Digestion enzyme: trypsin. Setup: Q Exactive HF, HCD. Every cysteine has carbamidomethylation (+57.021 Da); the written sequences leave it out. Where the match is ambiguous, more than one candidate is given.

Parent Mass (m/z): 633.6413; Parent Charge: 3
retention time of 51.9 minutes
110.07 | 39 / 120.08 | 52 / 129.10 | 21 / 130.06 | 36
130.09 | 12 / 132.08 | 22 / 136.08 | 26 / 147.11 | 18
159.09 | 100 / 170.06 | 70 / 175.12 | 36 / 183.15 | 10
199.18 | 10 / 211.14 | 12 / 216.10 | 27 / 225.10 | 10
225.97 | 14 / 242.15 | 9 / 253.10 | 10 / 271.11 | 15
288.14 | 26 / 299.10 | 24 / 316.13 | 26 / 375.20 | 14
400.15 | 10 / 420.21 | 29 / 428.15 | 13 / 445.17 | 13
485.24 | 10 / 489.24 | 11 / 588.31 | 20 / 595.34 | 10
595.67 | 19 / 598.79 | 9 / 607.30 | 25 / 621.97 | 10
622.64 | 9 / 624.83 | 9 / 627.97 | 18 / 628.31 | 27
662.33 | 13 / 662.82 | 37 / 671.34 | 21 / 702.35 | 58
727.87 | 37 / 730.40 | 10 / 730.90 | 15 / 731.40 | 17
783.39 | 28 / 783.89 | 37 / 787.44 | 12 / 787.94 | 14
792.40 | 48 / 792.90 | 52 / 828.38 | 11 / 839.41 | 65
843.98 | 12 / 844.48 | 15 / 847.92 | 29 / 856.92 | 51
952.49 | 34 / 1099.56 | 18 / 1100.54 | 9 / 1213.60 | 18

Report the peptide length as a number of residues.
15 residues.

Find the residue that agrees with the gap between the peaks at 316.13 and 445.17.
The observed gap, 129.04, agrees with the residue mass of glutamate (E), 129.04.

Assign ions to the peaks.
  110.07 immonium H
  120.08 immonium F
  159.09 immonium W
  175.12 y1
  242.15 int(LQ)
  288.14 a2
  316.13 b2
  375.20 y3
  420.21 y7 2+
  445.17 b3
  489.24 y4
  588.31 y5
  598.79 y10-NH3 2+
  607.30 y10 2+
  627.97 prec-NH3 3+
  628.31 prec-NH3 3+ 13C
  662.33 y11-H2O 2+
  662.82 y11-NH3 2+
  671.34 y11 2+
  702.35 y6
  727.87 y12 2+
  783.39 y13-H2O 2+
  783.89 y13-NH3 2+
  792.40 y13 2+
  792.90 y13 2+ 13C
  839.41 y7
  847.92 y14-H2O 2+
  856.92 y14 2+
  952.49 y8
  1099.56 y9
  1213.60 y10

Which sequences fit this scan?
WEELQNFLHNVNAER - 0.99

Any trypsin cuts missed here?
None.